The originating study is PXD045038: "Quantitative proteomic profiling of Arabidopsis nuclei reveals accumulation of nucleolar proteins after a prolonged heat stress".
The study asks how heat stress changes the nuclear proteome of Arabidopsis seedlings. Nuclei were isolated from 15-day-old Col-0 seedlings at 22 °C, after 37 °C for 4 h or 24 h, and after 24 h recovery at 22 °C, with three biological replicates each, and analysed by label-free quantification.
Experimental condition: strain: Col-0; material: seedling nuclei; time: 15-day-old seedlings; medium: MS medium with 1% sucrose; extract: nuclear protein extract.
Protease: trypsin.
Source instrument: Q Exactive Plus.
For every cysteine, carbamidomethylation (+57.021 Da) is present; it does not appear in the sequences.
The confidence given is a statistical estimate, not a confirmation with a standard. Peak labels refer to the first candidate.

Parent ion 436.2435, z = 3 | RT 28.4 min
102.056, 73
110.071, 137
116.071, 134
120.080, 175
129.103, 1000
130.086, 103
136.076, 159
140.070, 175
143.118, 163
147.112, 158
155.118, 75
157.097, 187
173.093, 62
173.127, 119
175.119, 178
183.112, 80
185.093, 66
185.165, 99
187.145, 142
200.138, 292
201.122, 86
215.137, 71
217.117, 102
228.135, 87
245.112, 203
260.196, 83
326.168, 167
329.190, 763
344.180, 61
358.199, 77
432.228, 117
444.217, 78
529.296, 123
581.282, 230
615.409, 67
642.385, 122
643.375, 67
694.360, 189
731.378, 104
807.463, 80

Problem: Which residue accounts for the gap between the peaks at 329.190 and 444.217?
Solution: The gap is 115.027, which matches aspartate (D), residue mass 115.027.

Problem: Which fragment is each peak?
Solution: 175.119: y1 | 329.190: y3 | 444.217: y4 | 581.282: y5 | 694.360: y6 | 807.463: y7 | 529.296: b10-H2O++ | 143.118: a2 | 326.168: internal-TEI-H2O | 344.180: internal-TEI | 102.056: imm E | 110.071: imm H

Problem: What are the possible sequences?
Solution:
* GLVTEIIHDPGR 0.98